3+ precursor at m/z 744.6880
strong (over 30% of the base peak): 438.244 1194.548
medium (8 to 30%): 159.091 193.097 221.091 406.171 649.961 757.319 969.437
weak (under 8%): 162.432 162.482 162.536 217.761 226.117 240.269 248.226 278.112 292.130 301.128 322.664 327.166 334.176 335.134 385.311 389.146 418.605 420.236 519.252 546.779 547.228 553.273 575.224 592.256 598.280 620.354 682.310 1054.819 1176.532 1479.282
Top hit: GYIWNYGAIPQTWEDPGHK
Estimated probability: 0.90
Modifications: none
Theoretical neutral mass: 2231.0436 Da
Precursor mass error: -0.6 ppm
Precursor neutral mass: 2231.042 Da
Order taken from the database: G1-Y2, W4-I9, P10-Q11, T12-W13, P16-K19
Fragment matches:
1194.548 y10
438.244 y4
969.437 y8
221.091 b2
193.097 a2
406.171 internal NYGA
159.091 W immonium
226.117 internal PQ
553.273 y5
682.310 y6
1176.532 y10-H2O
334.176 b3
335.134 internal NYG
292.130 internal YGA
420.236 y4-H2O
327.166 internal PQT
301.128 internal WN
278.112 internal NY

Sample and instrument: Organism: Carassius carassius. Conditions of this sample: material: brain; extract: phosphopeptides (TiO2 enrichment). The proteins had been digested by trypsin. The mass spectrometer used for acquisition was Q Exactive.